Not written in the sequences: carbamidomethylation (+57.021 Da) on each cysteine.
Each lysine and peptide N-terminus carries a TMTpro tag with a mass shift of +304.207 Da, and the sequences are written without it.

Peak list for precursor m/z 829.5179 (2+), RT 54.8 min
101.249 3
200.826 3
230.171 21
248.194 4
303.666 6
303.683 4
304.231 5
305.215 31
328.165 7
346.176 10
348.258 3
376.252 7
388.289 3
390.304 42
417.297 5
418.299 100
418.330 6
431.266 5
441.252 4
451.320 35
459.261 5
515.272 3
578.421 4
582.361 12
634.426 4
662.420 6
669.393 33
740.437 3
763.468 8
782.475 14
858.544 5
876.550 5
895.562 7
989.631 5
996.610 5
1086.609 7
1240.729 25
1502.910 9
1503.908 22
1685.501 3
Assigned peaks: y1 +K at 451.320, y2 +M at 582.361, y3 +S at 669.393, y4 +I at 782.475, y5 +I at 895.562, y6 +T at 996.610, y8 +PF at 1240.729, b1 +L at 418.299, b3 +PF at 662.420, b4 +T at 763.468, b5 +I at 876.550, b6 +I at 989.631, b5-H2O at 858.544, a1 at 390.304, a3 at 634.426, int(PFT-H2O) at 328.165, int(PFT) at 346.176, int(PFTI) at 459.261, intact tag at 305.215
Candidate: LPFTIISMK
Estimated confidence: 99%
Matched intensity: 73%
Cleavages seen: 7 of 8
From protein: DNA nucleotidylexotransferase (DNTT, P04053)
Position in protein: 201-209
Measured neutral mass: 1657.021 Da

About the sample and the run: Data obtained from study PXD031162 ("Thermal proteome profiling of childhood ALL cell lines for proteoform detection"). The analysed material came from Homo sapiens. Sample conditions: material: cells; health: childhood B cell precursor acute lymphoblastic leukemia; extract: soluble protein after heat treatment; fraction: 56. The sample was digested using trypsin. The peptide ions were fragmented by HCD; the mass spectrometer was Q Exactive HF.